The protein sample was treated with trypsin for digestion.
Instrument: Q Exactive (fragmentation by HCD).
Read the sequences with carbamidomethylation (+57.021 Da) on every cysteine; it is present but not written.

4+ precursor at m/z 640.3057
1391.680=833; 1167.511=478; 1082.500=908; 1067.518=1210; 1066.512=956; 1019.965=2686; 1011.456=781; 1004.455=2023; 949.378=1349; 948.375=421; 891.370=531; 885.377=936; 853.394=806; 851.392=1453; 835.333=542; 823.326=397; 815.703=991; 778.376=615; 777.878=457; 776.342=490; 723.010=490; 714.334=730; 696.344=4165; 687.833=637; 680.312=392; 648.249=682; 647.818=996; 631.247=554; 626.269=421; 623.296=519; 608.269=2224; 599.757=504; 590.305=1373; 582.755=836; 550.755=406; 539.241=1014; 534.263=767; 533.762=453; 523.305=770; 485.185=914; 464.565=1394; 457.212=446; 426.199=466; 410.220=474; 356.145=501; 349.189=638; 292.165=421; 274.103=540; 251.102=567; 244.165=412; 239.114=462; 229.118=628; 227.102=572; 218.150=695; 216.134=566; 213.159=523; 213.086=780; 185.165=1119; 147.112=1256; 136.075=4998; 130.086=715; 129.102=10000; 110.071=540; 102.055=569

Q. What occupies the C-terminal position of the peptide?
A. The residue is lysine (K).

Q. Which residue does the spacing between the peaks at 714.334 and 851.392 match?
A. For a gap of 137.058, the match is histidine (H), with residue mass 137.059.

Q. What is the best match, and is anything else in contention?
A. {"LN[Deamidated]YKPEEEYPDLSKHNNHMAK": "98%"}

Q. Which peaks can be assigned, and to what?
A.
ion	m/z
E immonium	102.055
H immonium	110.071
y1-H2O	129.102
y1-NH3	130.086
Y immonium	136.075
y1	147.112
internal PD	213.086
internal SK	216.134
y2	218.150
internal PE	227.102
b2	229.118
internal YK	292.165
y3	349.189
internal PEE	356.145
y7²⁺	426.199
y12³⁺	464.565
internal PEEE	485.185
y9²⁺	533.762
y10²⁺	590.305
y11²⁺	647.818
internal PEEEY	648.249
y17³⁺	680.312
y12-NH3²⁺	687.833
y12²⁺	696.344
y6	714.334
y18³⁺	723.010
y13²⁺	777.878
y13²⁺+i	778.376
y20³⁺	815.703
y7	851.392
b8	1004.455
y17-NH3²⁺	1011.456
y17²⁺	1019.965
y9	1066.512
y9+i	1067.518
b9	1167.511
y12	1391.680

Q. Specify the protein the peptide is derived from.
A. Creatine kinase M-type (CKM, P06732), residues 12 to 32.